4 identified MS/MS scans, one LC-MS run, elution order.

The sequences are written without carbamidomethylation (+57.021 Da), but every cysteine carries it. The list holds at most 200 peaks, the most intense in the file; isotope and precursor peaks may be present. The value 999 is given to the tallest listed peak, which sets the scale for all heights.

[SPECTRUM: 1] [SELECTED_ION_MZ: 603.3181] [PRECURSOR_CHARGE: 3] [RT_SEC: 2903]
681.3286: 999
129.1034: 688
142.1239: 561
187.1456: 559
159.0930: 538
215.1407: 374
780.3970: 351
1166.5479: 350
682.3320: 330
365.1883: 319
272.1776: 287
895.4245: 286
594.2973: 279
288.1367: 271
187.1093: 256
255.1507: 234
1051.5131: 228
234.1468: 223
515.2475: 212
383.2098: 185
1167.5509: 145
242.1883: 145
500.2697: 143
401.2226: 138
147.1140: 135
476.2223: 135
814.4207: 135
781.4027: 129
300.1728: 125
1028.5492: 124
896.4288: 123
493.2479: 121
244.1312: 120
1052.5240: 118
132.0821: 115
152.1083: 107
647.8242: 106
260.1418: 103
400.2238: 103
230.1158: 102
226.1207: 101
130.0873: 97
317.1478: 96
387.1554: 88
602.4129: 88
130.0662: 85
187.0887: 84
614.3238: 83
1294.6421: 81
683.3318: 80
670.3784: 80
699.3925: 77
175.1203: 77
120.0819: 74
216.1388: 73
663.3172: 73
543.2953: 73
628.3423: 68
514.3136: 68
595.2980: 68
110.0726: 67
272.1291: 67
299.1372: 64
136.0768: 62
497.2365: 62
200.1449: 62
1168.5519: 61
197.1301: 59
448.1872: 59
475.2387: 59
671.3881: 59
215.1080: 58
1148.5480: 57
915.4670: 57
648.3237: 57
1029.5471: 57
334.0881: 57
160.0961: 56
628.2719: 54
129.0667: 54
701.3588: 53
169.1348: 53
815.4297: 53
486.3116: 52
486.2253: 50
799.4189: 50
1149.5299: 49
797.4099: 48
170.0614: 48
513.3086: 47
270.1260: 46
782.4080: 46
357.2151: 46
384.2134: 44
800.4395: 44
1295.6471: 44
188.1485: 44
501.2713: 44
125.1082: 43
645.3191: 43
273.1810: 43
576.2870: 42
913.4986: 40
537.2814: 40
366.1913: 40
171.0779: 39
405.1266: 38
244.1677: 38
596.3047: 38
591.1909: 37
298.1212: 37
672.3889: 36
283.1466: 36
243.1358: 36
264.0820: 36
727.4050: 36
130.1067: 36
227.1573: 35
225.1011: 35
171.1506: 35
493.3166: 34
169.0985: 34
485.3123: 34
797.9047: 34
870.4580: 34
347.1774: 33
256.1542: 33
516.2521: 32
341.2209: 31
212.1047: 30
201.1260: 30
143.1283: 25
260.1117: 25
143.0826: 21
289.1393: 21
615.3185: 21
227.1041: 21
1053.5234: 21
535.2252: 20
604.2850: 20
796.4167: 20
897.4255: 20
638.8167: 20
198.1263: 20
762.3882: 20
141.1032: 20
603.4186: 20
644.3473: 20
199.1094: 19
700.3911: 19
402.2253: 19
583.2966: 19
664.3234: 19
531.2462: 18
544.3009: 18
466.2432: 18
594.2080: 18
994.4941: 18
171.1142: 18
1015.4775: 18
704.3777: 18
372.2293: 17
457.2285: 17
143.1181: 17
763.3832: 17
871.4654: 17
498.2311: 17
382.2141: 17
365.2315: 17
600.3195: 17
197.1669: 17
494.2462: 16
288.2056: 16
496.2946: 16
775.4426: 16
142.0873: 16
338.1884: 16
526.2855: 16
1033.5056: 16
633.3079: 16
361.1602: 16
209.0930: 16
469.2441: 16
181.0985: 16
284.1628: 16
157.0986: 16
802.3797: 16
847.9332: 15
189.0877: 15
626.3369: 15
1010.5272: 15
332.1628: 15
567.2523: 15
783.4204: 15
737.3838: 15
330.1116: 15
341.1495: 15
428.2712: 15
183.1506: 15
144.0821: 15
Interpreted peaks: 129.1034 y1-18 | 130.0873 y1-17 | 130.1067 y1-18 M+1 | 147.1140 y1 | 157.0986 int(GV) | 159.0930 immonium W | 160.0961 immonium W M+1 | 169.0985 int(VS-18) | 171.0779 int(ST-18) | 187.1093 int(VS) | 187.1456 a2 | 188.1485 a2 M+1 | 189.0877 int(ST) | 197.1301 b2-18 | 212.1047 int(TQ-18) | 215.1407 b2 | 216.1388 y2-18 | 230.1158 int(TQ) | 234.1468 y2 | 242.1883 int(LK) | 244.1312 int(KN(deam)) | 260.1418 int(TW-28) | 270.1260 int(TW-18) | 272.1776 int(WL-28) | 273.1810 int(WL-28) M+1 | 288.1367 int(TW) | 289.1393 int(TW) M+1 | 299.1372 int(STQ-18) | 300.1728 int(WL) | 317.1478 int(STQ) | 332.1628 y6-18^2 | 347.1774 y3-18 | 357.2151 int(LKN(deam)) | 365.1883 y3 | 366.1913 y3 M+1 | 383.2098 b3-18 | 384.2134 b3-18 M+1 | 387.1554 int(N(deam)GVD) | 400.2238 int(KN(deam)GV) | 401.2226 b3 | 402.2253 b3 M+1 | 428.2712 int(WLK) | 448.1872 int(STQM) | 475.2387 y4-18 | 476.2223 y4-17 | 493.2479 y4 | 496.2946 b4-18 | 543.2953 int(WLKN(deam)) | 544.3009 int(WLKN(deam)) M+1 | 576.2870 y5-18 | 594.2973 y5 | 595.2980 y5 M+1 | 596.3047 y5 M+2 | 638.8167 y12-18^2 | 647.8242 y12^2 | 648.3237 y12^2 M+1 | 663.3172 y6-18 | 664.3234 y6-18 M+1 | 681.3286 y6 | 682.3320 y6 M+1 | 683.3318 y6 M+2 | 762.3882 y7-18 | 780.3970 y7 | 781.4027 y7 M+1 | 782.4080 y7 M+2 | 797.4099 y14^2 | 797.9047 y14^2 M+1 | 847.9332 y15^2 | 895.4245 y8 | 896.4288 y8 M+1 | 897.4255 y8 M+2 | 994.4941 y9 | 1028.5492 b9 | 1029.5471 b9 M+1 | 1033.5056 y10-18 | 1051.5131 y10 | 1052.5240 y10 M+1 | 1053.5234 y10 M+2 | 1166.5479 y11 | 1167.5509 y11 M+1 | 1168.5519 y11 M+2 | 1294.6421 y12 | 1295.6471 y12 M+1
Potential peptides: {"ITWLKN(deam)GVDVSTQMSK": "very strong"}
Modifications: deamidation on N6; Chemical formula: C79H130N20O26S; Taxon: Homo sapiens

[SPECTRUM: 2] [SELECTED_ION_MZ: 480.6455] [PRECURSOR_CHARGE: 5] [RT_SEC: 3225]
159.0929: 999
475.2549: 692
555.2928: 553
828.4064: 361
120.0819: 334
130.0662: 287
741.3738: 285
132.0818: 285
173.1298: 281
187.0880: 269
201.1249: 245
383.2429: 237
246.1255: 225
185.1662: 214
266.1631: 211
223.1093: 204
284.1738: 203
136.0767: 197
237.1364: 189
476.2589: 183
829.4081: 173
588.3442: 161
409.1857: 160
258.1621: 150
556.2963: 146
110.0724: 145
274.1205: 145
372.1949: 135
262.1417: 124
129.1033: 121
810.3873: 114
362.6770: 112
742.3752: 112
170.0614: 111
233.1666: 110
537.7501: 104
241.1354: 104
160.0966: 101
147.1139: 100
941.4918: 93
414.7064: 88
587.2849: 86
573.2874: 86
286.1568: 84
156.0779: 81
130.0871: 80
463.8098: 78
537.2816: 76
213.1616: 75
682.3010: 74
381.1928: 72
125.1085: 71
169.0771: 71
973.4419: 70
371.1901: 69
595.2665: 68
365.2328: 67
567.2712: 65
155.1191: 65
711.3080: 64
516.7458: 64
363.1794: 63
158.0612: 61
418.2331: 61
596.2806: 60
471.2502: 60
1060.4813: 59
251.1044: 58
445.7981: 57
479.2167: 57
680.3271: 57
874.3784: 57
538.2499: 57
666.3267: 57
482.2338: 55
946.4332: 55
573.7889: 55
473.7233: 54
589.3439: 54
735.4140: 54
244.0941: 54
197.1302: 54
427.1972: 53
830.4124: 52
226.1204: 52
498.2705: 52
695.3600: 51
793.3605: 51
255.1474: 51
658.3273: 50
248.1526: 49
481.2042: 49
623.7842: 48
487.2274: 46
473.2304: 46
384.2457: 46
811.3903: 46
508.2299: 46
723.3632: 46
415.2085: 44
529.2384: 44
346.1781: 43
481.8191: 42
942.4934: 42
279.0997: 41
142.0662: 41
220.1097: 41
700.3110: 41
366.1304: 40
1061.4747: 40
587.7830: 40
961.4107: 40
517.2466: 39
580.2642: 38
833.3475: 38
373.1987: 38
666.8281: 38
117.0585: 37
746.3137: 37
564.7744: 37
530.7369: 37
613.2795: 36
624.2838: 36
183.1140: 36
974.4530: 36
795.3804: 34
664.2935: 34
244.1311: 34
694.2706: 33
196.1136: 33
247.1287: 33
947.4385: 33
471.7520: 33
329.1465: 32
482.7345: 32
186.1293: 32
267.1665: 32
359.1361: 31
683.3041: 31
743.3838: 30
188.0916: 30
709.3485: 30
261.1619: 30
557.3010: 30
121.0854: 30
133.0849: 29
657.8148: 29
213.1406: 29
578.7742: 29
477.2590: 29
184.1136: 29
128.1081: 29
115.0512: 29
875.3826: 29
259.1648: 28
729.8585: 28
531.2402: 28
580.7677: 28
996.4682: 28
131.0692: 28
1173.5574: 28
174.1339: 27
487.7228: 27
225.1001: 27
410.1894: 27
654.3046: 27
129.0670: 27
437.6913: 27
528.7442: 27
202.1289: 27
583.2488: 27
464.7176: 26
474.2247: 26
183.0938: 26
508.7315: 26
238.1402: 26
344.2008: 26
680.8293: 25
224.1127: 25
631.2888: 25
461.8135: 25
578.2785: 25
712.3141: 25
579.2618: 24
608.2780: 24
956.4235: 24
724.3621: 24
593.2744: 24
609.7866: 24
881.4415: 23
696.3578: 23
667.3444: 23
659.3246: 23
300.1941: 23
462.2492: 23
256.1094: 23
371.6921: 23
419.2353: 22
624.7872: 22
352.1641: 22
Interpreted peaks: 110.0724 immonium H | 129.1033 y1-18 | 130.0871 y1-17 | 136.0767 immonium Y | 147.1139 y1 | 159.0929 immonium W | 160.0966 immonium W M+1 | 173.1298 a2 | 174.1339 a2 M+1 | 183.1140 b2-18 | 185.1662 int(VL-28) | 201.1249 b2 | 202.1289 b2 M+1 | 213.1616 int(VL) | 223.1093 int(SY-28) | 224.1127 int(SY-28) M+1 | 225.1001 int(SH) | 237.1364 int(VH) | 238.1402 int(VH) M+1 | 244.0941 int(DQ) | 244.1311 int(DK) | 246.1255 int(SW-28) | 247.1287 int(SW-28) M+1 | 251.1044 int(SY) | 256.1094 int(SW-18) | 258.1621 int(VW-28) | 259.1648 int(VW-28) M+1 | 266.1631 y2-18 | 267.1665 y2-18 M+1 | 274.1205 int(SW) | 279.0997 int(YD) | 284.1738 y2 | 286.1568 int(VW) | 300.1941 int(VLS) | 346.1781 b3-18 | 352.1641 int(DVH) | 359.1361 int(WGD) | 362.6770 y6-17^2 | 363.1794 y6-17^2 M+1 | 365.2328 y3-18 | 366.1304 int(SYD) | 371.1901 y6^2 | 371.6921 y6^2 M+1 | 383.2429 y3 | 384.2457 y3 M+1 | 409.1857 int(GDVH) | 410.1894 int(GDVH) M+1 | 414.7064 y7^2 | 415.2085 y7^2 M+1 | 464.7176 b8-18^2 | 471.2502 y8^2 | 471.7520 y8^2 M+1 | 473.7233 b8^2 | 474.2247 b8^2 M+1 | 498.2705 y4 | 528.7442 b9-18^2 | 529.2384 b9-17^2 | 537.2816 y5-18 | 537.7501 b9^2 | 538.2499 b9^2 M+1 | 555.2928 y5 | 556.2963 y5 M+1 | 557.3010 y5 M+2 | 578.2785 b10-18^2 | 578.7742 b10-17^2 | 587.2849 b10^2 | 587.7830 b10^2 M+1 | 680.3271 b11^2 | 680.8293 b11^2 M+1 | 723.3632 y6-18 | 724.3621 y6-18 M+1 | 729.8585 b12^2 | 741.3738 y6 | 742.3752 y6 M+1 | 743.3838 y6 M+2 | 828.4064 y7 | 829.4081 y7 M+1 | 830.4124 y7 M+2 | 941.4918 y8 | 942.4934 y8 M+1 | 946.4332 b8 | 947.4385 b8 M+1 | 1173.5574 b10
Potential peptides: {"LSYDKSHDQVWVLSWGDVHK": "very strong"}
Modifications: none; Chemical formula: C110H159N29O32; Taxon: Homo sapiens

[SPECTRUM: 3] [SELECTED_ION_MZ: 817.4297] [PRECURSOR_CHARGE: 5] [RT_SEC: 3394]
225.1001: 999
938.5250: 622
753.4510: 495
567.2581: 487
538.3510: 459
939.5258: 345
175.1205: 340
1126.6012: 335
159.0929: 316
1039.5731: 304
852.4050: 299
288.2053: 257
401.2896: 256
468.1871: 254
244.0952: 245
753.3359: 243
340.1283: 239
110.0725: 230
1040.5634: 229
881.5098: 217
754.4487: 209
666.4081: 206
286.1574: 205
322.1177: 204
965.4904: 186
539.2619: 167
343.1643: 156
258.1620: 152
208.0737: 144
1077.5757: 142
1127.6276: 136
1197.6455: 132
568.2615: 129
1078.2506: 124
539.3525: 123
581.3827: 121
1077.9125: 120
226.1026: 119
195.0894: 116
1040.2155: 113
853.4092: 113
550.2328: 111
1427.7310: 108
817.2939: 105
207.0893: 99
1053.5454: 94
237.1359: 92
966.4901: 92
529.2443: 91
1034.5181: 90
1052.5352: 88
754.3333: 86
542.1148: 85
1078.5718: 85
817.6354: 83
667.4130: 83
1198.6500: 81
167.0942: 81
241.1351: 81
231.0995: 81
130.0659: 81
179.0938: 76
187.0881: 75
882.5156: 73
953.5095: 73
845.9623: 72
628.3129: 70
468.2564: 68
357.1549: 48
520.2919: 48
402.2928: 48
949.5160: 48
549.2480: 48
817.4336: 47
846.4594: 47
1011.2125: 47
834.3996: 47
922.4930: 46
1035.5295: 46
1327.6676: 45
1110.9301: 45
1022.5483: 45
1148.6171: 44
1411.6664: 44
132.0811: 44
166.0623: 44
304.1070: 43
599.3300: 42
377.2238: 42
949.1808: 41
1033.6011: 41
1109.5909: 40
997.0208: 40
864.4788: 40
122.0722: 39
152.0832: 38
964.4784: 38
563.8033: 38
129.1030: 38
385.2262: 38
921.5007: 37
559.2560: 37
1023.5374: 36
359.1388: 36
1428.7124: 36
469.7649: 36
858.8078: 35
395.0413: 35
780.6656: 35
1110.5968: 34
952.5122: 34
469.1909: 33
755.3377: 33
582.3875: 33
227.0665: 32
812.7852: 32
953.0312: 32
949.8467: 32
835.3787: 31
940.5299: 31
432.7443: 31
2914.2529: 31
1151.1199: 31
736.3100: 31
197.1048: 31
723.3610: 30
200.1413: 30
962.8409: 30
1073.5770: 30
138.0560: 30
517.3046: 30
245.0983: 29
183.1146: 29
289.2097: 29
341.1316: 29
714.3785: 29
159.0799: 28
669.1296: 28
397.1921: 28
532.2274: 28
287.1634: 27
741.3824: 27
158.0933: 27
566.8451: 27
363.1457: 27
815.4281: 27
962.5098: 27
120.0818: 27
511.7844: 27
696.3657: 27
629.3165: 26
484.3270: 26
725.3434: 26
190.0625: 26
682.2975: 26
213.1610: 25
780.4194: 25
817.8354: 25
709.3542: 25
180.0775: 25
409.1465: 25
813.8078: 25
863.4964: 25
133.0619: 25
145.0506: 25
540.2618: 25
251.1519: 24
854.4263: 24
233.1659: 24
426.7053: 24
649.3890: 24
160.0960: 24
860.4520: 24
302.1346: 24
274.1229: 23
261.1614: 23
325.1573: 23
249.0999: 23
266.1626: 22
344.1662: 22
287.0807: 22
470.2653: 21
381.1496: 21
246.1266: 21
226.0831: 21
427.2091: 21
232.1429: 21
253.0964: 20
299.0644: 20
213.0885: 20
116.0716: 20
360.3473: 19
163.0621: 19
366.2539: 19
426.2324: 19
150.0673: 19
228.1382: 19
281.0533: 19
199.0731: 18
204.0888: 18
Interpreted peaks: 110.0725 immonium H | 158.0933 y1-17 | 159.0929 immonium W | 160.0960 immonium W M+1 | 175.1205 y1 | 197.1048 a2 | 200.1413 int(QV-28) | 207.0893 b2-18 | 213.0885 int(TE-18) | 213.1610 int(VL) | 225.1001 b2 | 226.0831 b4-17^2 | 226.1026 b2 M+1 | 228.1382 int(QV) | 231.0995 int(TE) | 237.1359 int(VH) | 244.0952 int(DQ) | 245.0983 int(DQ) M+1 | 246.1266 int(SW-28) | 251.1519 int(HL) | 253.0964 int(HD) | 258.1620 int(VW-28) | 261.1614 y4-17^2 | 266.1626 int(HK) | 274.1229 int(SW) | 286.1574 int(VW) | 287.1634 int(VW) M+1 | 288.2053 y2 | 289.2097 y2 M+1 | 302.1346 int(TEA) | 322.1177 b3-18 | 340.1283 b3 | 341.1316 b3 M+1 | 343.1643 int(DQV) | 344.1662 int(DQV) M+1 | 359.1388 int(WGD) | 377.2238 y6^2 | 385.2262 int(VWV) | 401.2896 y3 | 402.2928 y3 M+1 | 426.7053 b7^2 | 427.2091 b7^2 M+1 | 432.7443 y7-17^2 | 468.1871 b4 | 469.1909 b4 M+1 | 469.7649 y8^2 | 470.2653 y8^2 M+1 | 511.7844 y9-17^2 | 520.2919 y9^2 | 529.2443 int(DQVW) | 538.3510 y4 | 539.2619 a5 | 539.3525 y4 M+1 | 540.2618 a5 M+1 | 549.2480 b5-18 | 550.2328 b5-17 | 563.8033 y10^2 | 567.2581 b5 | 568.2615 b5 M+1 | 599.3300 y11^2 | 649.3890 y5-17 | 666.4081 y5 | 667.4130 y5 M+1 | 714.3785 y13^2 | 725.3434 a6 | 736.3100 b6-17 | 753.3359 b6 | 753.4510 y6 | 754.3333 b6 M+1 | 754.4487 y6 M+1 | 755.3377 b6 M+2 | 812.7852 y22^3 | 834.3996 b7-18 | 835.3787 b7-17 | 852.4050 b7 | 853.4092 b7 M+1 | 863.4964 y7-18 | 864.4788 y7-17 | 881.5098 y7 | 882.5156 y7 M+1 | 921.5007 y8-17 | 938.5250 y8 | 939.5258 y8 M+1 | 940.5299 y8 M+2 | 962.5098 b25^3 | 962.8409 b25^3 M+1 | 965.4904 b8 | 966.4901 b8 M+1 | 1022.5483 y9-17 | 1034.5181 b9-18 | 1035.5295 b9-18 M+1 | 1039.5731 y9 | 1052.5352 b9 | 1053.5454 b9 M+1 | 1077.5757 y29^3 | 1077.9125 y29^3 M+1 | 1078.2506 y29^3 M+2 | 1109.5909 y10-17 | 1110.5968 y10-17 M+1 | 1126.6012 y10 | 1197.6455 y11 | 1198.6500 y11 M+1 | 1427.7310 y13
Potential peptides: {"SHDQVWVLSWGDVHKSRPSLQVITEASTGQSQHLIR isolated at M+1": "strong"}
Modifications: none; Chemical formula: C179H281N55O55; Taxon: Homo sapiens

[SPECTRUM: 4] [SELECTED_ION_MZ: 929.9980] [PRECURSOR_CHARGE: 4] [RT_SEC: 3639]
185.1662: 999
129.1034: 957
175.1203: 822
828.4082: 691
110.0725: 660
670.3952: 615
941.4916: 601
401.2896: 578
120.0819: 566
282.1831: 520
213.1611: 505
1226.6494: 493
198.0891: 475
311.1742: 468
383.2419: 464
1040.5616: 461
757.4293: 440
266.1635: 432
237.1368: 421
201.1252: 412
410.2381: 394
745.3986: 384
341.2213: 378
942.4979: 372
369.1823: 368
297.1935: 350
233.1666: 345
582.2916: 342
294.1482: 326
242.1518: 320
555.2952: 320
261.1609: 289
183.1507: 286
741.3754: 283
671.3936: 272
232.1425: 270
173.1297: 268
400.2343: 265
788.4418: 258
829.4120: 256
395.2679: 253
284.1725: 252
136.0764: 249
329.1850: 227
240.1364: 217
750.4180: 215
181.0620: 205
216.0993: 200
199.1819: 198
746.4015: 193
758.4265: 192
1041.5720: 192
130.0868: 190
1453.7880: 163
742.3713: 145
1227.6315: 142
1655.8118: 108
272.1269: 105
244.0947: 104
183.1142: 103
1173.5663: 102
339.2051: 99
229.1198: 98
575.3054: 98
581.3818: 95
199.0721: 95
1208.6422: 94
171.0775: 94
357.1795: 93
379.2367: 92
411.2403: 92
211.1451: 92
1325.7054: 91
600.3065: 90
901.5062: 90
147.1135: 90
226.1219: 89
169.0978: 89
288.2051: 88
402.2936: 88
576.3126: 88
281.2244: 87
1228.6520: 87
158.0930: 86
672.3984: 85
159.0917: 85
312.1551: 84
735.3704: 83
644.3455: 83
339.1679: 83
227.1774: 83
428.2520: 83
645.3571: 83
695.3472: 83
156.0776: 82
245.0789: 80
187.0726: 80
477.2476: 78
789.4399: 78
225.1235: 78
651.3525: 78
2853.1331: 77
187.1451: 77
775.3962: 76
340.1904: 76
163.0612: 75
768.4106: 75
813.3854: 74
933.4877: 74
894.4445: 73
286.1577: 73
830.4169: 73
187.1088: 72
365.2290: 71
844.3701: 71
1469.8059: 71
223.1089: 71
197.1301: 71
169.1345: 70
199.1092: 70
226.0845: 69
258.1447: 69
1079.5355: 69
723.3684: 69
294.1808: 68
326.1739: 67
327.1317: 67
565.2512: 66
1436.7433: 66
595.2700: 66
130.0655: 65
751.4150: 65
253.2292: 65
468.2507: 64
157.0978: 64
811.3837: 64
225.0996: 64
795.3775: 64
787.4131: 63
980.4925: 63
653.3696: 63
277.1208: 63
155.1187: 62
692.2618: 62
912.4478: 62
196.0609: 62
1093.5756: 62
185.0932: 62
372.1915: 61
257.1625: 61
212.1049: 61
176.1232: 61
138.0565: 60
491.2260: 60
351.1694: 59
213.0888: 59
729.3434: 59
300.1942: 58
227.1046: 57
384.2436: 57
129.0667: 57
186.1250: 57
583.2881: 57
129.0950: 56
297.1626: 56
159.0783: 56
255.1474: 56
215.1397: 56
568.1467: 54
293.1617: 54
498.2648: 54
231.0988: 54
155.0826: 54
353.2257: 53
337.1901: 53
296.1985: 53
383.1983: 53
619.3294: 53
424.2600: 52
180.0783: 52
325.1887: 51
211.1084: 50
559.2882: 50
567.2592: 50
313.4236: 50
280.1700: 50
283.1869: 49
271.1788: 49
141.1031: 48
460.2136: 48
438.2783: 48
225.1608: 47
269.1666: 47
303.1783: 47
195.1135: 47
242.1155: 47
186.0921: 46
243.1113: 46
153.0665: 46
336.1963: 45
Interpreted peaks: 110.0725 immonium H | 129.1034 y1-18 | 130.0868 y1-17 | 136.0764 immonium Y | 147.1135 y1 | 159.0917 immonium W | 185.1662 a2 | 213.1611 b2 | 240.1364 int(SIG-18) | 258.1447 int(SIG) | 266.1635 y2-18 | 272.1269 int(GVD) | 282.1831 int(LPA) | 283.1869 int(LPA) M+1 | 284.1725 y2 | 297.1935 int(PAK) | 300.1942 int(VLS) | 311.1742 int(LQS-18) | 312.1551 int(VDP) | 326.1739 int(DPL) | 329.1850 int(LQS) | 341.2213 b3 | 369.1823 int(GVDP) | 379.2367 int(PLPA) | 383.2419 y3 | 384.2436 y3 M+1 | 410.2381 b4-18 | 411.2403 b4-18 M+1 | 428.2520 b4 | 498.2648 y4 | 555.2952 y5 | 723.3684 y6-18 | 741.3754 y6 | 811.3837 y7-17 | 828.4082 y7 | 829.4120 y7 M+1 | 830.4169 y7 M+2 | 941.4916 y8 | 942.4979 y8 M+1 | 1040.5616 y9 | 1041.5720 y9 M+1 | 1208.6422 y10-18 | 1226.6494 y10 | 1325.7054 y11 | 1436.7433 y12-17 | 1453.7880 y12
Potential peptides: {"VLQSIGVDPLPAKLSYDKSHDQVWVLSWGDVHK": "strong"}
Modifications: none; Chemical formula: C171H262N44O49; Taxon: Homo sapiens

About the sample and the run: The origin of the sample is Homo sapiens. Protein cleavage by trypsin. Peptide fragmentation: HCD.